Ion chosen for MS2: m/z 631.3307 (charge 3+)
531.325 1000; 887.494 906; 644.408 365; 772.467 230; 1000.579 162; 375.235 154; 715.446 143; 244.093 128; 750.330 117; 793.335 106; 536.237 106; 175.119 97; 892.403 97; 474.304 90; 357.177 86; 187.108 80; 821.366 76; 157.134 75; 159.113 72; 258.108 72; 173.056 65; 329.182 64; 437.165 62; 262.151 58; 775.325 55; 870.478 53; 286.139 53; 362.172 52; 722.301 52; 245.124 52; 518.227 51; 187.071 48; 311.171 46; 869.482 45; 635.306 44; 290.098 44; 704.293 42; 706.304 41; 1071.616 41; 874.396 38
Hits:
1) VSSDFVDAALN[Deamidated]GAIGVISR, almost certain, 99%
PTMs: deamidation on N11 | Mass error: +0.8 ppm | Matched intensity: 90% | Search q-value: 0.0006 | Order not shown by the fragments: V1-S2, S3-F5
Fragment assignments:
531.325  y5
887.494  y9
644.408  y6
772.467  y8
1000.579  y10
375.235  y3
715.446  y7
244.093  internal-N[Deamidated]GA
750.330  b7
536.237  b5
175.119  y1
892.403  b9
474.304  y4
357.177  internal-VDAA
187.108  b2
821.366  b8
159.113  a2
258.108  internal-DAA
173.056  internal-N[Deamidated]G
437.165  internal-SSDF
262.151  y2
286.139  internal-VDA
362.172  internal-DFV
245.124  y2-NH3
518.227  b5-H2O
187.071  internal-DA
869.482  y9-H2O
635.306  b6
290.098  internal-SSD
1071.616  y11
874.396  b9-H2O

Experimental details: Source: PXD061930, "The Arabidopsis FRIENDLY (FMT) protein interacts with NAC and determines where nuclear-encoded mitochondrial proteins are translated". Derived from Arabidopsis thaliana. Sample conditions: material: seedlings; time: 8 days growth, 6 h biotin labelling; medium: liquid medium; extract: streptavidin-purified biotinylated proteins, on-bead trypsin digest. The enzyme used for digestion was trypsin. Run on Q Exactive Plus.